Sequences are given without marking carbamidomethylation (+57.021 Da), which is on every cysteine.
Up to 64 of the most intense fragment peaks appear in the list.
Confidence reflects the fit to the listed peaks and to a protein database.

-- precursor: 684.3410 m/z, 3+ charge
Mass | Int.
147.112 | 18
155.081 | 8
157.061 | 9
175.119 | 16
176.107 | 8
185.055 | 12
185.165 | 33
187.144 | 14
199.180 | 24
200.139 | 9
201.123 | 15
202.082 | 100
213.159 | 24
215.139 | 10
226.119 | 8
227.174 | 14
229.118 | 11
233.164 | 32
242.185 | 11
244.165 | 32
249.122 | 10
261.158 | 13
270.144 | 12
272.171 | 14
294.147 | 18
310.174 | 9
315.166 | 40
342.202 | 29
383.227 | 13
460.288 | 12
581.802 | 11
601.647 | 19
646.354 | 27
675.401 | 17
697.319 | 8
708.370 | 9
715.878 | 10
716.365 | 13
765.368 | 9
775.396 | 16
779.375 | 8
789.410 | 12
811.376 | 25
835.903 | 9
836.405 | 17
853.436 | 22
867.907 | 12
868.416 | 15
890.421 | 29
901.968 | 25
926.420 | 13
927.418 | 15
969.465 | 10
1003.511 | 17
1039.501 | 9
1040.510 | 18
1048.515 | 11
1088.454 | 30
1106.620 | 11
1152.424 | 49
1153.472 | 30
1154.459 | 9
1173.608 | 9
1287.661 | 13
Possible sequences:
  IFEDMKNGLLDEGEATLR (0.99)
Modifications: none; Explained intensity: 25%; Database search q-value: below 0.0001; From protein: glutamine--tRNA ligase (100123765, A0A7M7G9U5); Location: 384-401; Observed mass: 2050.001 Da
Peak annotations: 315.166 -> y6-NH3++, 233.164 -> a2, 890.421 -> y8, 342.202 -> LLD internal, 646.354 -> y6, 1003.511 -> y9, 775.396 -> y7, 175.119 -> y1, 1287.661 -> y12, 261.158 -> b2, 460.288 -> y4, 1048.515 -> b9, 969.465 -> y17++, 708.370 -> y13++, 1173.608 -> y11

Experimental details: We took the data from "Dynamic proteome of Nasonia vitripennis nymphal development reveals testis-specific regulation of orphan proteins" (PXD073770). organism=Nasonia vitripennis. The digesting enzyme was trypsin. The peptides were measured on Q Exactive HF.